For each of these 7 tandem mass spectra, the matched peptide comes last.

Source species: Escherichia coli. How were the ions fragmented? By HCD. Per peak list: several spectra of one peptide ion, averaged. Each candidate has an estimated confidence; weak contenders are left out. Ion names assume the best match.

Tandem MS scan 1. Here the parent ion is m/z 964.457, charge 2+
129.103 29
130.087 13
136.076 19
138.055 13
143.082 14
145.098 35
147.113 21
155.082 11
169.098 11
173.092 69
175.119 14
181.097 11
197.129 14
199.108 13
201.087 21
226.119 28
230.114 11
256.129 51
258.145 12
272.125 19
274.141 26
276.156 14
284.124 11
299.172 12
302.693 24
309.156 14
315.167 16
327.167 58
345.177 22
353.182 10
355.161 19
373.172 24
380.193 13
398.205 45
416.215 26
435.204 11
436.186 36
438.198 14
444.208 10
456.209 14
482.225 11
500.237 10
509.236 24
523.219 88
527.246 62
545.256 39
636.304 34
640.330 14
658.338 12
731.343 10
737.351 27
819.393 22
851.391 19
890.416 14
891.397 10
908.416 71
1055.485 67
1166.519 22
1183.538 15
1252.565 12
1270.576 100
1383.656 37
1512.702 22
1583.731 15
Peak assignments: y1 = 147.113; y2 = 276.156; y3 = 436.186; y4 = 523.219; y5 = 636.304; y6 = 737.351; y7 = 851.391; y8 = 908.416; y9 = 1055.485; y10 = 1183.538; y11 = 1270.576; y12 = 1383.656; y13 = 1512.702; y14 = 1583.731; b2 = 173.092; b3 = 274.141; b4 = 345.177; b5 = 416.215; b6 = 545.256; b7 = 658.338; y1-H2O = 129.103; y1-NH3 = 130.087; y2-H2O = 258.145; y8-NH3 = 891.397; y10-NH3 = 1166.519; y11-H2O = 1252.565; b2-H2O = 155.082; b3-H2O = 256.129; b4-H2O = 327.167; b5-H2O = 398.205; b6-H2O = 527.246; b7-H2O = 640.330; a2 = 145.098; int(AA) = 143.082; int(AE) = 201.087; int(AAE) = 272.125; int(ATAA) = 315.167; int(TAAE) = 373.172
Assignment: TATAAEISQFGNTLSC[Carbamidomethyl]EK
Conf.: confident
Mods: carbamidomethylation on C16
Intensity explained: 76%
Residues whose order the peaks leave open: T1-A2

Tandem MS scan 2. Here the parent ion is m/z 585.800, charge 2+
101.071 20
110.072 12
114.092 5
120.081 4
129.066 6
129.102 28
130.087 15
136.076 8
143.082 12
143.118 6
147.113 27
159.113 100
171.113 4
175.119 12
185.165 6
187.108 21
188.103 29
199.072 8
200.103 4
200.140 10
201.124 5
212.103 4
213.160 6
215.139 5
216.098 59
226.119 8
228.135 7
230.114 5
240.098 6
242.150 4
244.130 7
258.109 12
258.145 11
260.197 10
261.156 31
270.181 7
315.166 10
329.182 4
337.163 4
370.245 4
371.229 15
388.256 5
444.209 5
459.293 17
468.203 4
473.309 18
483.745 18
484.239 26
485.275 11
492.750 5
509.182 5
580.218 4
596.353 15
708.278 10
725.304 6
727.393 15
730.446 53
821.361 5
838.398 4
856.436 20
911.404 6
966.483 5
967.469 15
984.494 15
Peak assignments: y1 = 147.113; y2 = 260.197; y3 = 388.256; y4 = 459.293; y5 = 596.353; y6 = 727.393; y7 = 856.436; y8 = 984.494; y8^2 = 492.750; b2 = 187.108; b3 = 315.166; b4 = 444.209; b8 = 911.404; y1-H2O = 129.102; y1-NH3 = 130.087; y3-H2O = 370.245; y3-NH3 = 371.229; y8-H2O = 966.483; y8-NH3 = 967.469; y8-H2O^2 = 483.745; y8-NH3^2 = 484.239; a2 = 159.113; int(AQ) = 200.103; int(VQ-CO) = 200.140; int(VQ) = 228.135; int(QE-CO) = 230.114; int(QE-H2O) = 240.098; int(QI) = 242.150; int(QE) = 258.109; int(HAQ) = 337.163; int(MHAQ) = 468.203; imm. Q = 101.071; imm. H = 110.072
Assignment: SVQEMHAQIK
Conf.: confident
Mods: none
Intensity explained: 57%
Residues whose order the peaks leave open: S1-V2

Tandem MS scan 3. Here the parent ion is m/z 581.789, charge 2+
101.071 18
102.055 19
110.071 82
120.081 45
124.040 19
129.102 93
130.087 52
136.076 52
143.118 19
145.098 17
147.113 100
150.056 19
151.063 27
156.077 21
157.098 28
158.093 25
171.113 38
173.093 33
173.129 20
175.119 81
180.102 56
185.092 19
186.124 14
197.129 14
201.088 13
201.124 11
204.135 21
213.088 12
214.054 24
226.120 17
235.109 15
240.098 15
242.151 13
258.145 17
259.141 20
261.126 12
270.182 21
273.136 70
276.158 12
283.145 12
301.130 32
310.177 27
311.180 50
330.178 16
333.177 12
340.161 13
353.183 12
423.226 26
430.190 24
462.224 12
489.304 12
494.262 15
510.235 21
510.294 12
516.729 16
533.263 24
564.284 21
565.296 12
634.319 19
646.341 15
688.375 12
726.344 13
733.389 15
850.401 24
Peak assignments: y1 = 175.119; y5 = 533.263; y6 = 634.319; y7 = 733.389; b2 = 173.093; b4 = 430.190; y1-NH3 = 158.093; a2 = 145.098; imm. Q = 101.071; imm. E = 102.055
Assignment: TAEQVTDVSGR
Conf.: fairly confident
Mods: none
Intensity explained: 16%
Residues whose order the peaks leave open: T1-A2, E3-Q4, D7-G10

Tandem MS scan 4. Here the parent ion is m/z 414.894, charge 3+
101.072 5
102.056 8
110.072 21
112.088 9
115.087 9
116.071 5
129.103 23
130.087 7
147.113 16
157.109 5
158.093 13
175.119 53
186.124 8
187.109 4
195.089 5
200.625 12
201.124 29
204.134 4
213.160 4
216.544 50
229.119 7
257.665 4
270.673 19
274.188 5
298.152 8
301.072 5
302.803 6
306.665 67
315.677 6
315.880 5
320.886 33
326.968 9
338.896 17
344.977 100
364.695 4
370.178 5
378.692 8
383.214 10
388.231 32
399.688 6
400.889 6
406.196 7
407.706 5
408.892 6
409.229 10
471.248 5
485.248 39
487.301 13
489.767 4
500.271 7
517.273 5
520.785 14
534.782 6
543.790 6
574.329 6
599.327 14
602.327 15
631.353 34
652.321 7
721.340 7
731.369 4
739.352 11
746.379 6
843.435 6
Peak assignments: y1 = 175.119; y2 = 274.188; y3 = 388.231; y4 = 487.301; y5 = 574.329; y6 = 631.353; y7 = 746.379; y8 = 843.435; y9^2 = 500.271; b3^2 = 200.625; b5^2 = 306.665; b7^2 = 378.692; b9^2 = 485.248; b10^2 = 534.782; y1-H2O = 157.109; y1-NH3 = 158.093; b3-NH3 = 383.214; b5-NH3^2 = 298.152; b6-NH3 = 652.321; b7-NH3 = 739.352; b7-NH3^2 = 370.178; p-H2O^3 = 408.892; int(SV) = 187.109; imm. R-NH3 = 112.088
Assignment: SRRPDGSVNVR
Conf.: confident
Mods: none
Intensity explained: 42%
Residues whose order the peaks leave open: S1-R2

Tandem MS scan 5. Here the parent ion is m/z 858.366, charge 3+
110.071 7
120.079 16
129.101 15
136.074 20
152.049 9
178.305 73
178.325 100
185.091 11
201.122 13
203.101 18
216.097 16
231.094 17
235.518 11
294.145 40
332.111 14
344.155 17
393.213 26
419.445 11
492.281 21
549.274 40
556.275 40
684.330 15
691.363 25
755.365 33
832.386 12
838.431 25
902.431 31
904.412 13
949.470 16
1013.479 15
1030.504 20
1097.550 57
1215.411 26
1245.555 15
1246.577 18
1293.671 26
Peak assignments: y2 = 294.145; y3 = 393.213; y4 = 556.275; y5 = 684.330; y6 = 755.365; y7 = 902.431; y8 = 1030.504; b2 = 231.094; b11 = 1215.411; y1-H2O = 129.101; y4-CH4SO = 492.281; y6-CH4SO = 691.363; y7-CH4SO = 838.431; a2 = 203.101; int(SED) = 332.111; int(SQQ) = 344.155; imm. F = 120.079; imm. Y = 136.074
Assignment: TESM[Oxidation]SGQM[Oxidation]SEDLSQQFAQYVM[Oxidation]K
Conf.: fairly confident
Mods: oxidation on M4, oxidation on M8 and oxidation on M21
Intensity explained: 48%
Residues whose order the peaks leave open: T1-E2, S3-D11, L12-Q14, M21-K22

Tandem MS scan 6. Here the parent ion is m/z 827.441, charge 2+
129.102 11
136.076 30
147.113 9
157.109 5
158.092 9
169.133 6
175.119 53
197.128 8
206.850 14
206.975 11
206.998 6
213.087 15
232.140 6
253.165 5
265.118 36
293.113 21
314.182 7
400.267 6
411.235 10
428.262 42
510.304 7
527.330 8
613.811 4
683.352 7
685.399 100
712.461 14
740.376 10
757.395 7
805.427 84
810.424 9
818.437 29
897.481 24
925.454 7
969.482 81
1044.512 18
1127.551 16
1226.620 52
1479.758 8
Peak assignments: y1 = 175.119; y2 = 232.140; y5 = 527.330; y7 = 685.399; y9 = 897.481; y12 = 1226.620; y12^2 = 613.811; b4 = 428.262; b7 = 757.395; b9 = 969.482; b11 = 1127.551; b15 = 1479.758; y1-H2O = 157.109; y1-NH3 = 158.092; y3-NH3 = 314.182; y5-NH3 = 510.304; y13-NH3^2 = 683.352; b4-NH3 = 411.235; a4 = 400.267; p-H2O^2 = 818.437; int(PV-CO) = 169.133; int(PV) = 197.128; int(PD) = 213.087
Assignment: TGLRPMTPDGTPVVGR
Conf.: fairly confident
Mods: none
Intensity explained: 64%
Residues whose order the peaks leave open: T1-R4, P5-T7, P8-D9, G10-T11, P12-V14

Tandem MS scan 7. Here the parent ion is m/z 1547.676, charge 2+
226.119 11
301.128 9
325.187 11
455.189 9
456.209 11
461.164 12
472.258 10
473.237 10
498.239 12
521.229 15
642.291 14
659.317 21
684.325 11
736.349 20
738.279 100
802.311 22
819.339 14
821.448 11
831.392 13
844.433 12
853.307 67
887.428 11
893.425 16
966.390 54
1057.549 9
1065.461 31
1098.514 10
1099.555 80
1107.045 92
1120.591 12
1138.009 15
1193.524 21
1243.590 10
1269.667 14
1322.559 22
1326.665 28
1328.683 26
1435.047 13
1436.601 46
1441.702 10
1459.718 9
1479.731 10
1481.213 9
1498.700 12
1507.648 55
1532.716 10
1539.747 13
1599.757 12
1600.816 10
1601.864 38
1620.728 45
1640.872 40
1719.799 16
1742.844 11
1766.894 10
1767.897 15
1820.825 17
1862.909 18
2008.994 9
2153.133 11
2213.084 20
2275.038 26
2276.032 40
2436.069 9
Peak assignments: y3 = 521.229; y5 = 738.279; y6 = 853.307; y7 = 966.390; y8 = 1065.461; y9 = 1193.524; y10 = 1322.559; y11 = 1436.601; y12 = 1507.648; y13 = 1620.728; y14 = 1719.799; y15 = 1820.825; y19 = 2276.032; y20 = 2436.069; b5 = 473.237; b6 = 659.317; b7 = 819.339; b5-NH3 = 456.209; b6-NH3 = 642.291; b7-NH3 = 802.311; int(NW) = 301.128; int(NWC[Carbamidomethyl]) = 461.164
Assignment: TSAVNWC[Carbamidomethyl]PN[Deamidated]DQTVLANEQVIDGC[Carbamidomethyl]C[Carbamidomethyl]WR
Conf.: confident
Mods: carbamidomethylation on C7, deamidation on N9, carbamidomethylation on C23 and carbamidomethylation on C24
Intensity explained: 46%
Residues whose order the peaks leave open: T1-N5, P8-Q11, G22-C23, C24-R26